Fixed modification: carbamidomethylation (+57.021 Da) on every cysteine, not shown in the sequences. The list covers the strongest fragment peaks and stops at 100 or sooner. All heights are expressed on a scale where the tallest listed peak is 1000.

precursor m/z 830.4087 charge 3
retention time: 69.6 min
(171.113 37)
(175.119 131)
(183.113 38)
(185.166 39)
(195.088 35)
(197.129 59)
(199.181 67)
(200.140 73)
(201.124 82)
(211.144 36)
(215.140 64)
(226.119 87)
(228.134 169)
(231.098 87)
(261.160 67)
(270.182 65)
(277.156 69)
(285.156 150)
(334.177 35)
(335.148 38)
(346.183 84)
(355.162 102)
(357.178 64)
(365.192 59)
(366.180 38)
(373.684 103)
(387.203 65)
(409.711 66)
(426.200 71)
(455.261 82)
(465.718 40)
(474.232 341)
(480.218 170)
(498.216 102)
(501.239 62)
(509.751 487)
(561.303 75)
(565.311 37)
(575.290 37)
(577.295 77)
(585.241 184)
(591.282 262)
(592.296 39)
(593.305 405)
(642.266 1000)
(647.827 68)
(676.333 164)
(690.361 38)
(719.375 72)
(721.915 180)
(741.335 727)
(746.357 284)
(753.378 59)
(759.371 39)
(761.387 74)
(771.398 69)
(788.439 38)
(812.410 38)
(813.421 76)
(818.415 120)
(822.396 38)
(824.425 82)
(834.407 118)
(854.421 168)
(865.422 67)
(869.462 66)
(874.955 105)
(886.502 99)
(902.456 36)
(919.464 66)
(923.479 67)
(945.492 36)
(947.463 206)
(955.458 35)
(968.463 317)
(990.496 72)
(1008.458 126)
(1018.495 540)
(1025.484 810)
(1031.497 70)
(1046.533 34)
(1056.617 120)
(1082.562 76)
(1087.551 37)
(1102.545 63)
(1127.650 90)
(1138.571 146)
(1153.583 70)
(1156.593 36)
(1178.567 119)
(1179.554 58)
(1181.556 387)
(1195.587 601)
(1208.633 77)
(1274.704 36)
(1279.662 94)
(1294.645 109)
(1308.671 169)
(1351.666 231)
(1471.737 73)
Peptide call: NLHDLPQEAYLGIGNLVGSYCR (confidence 99%)
PTMs: only the fixed ones | Chemical formula: C109H169N31O34S | Error: -5.1 ppm | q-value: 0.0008 | Source protein: Apolipophorin (PSYICH_LOCUS3168, A0A9P0CET2) | Position in protein: 412-433 | Measured neutral mass: 2488.204 Da | Termini: one end was not made by the enzyme | Order not shown by the fragments: N1-L2
Marked peaks: int(LG) 171.113; y1 175.119; a2 200.140; int(LP) 211.144; int(PQ) 226.119; b2 228.134; int(LVG) 270.182; int(YL) 277.156; int(IGN) 285.156; int(YLG) 334.177; y2 335.148; int(PQE) 355.162; b3 365.192; b7++ 409.711; int(PQEA) 426.200; b8-NH3++ 465.718; b8++ 474.232; b4 480.218; y3 498.216; b9-NH3++ 501.239; b9++ 509.751; a5 565.311; b5-H2O 575.290; y4 585.241; b10++ 591.282; b5 593.305; y5 642.266; b11++ 647.827; b12++ 676.333; b6 690.361; y6 741.335; b14++ 761.387; b7 818.415; y7 854.421; b16++ 874.955; a8 919.464; b8 947.463; y8 968.463; a9 990.496; y9-NH3 1008.458; b9 1018.495; y9 1025.484; y10 1138.571; y11-NH3 1178.567; b10 1181.556; y11 1195.587; b11 1294.645; y12 1308.671; b12 1351.666; y13 1471.737

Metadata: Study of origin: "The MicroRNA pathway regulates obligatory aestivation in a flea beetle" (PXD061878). Sample from Psylliodes chrysocephalus. Sample details: material: whole body, adult females (pool of 4). The peptides result from digestion with trypsin. Fragmentation: HCD; instrument: Q Exactive.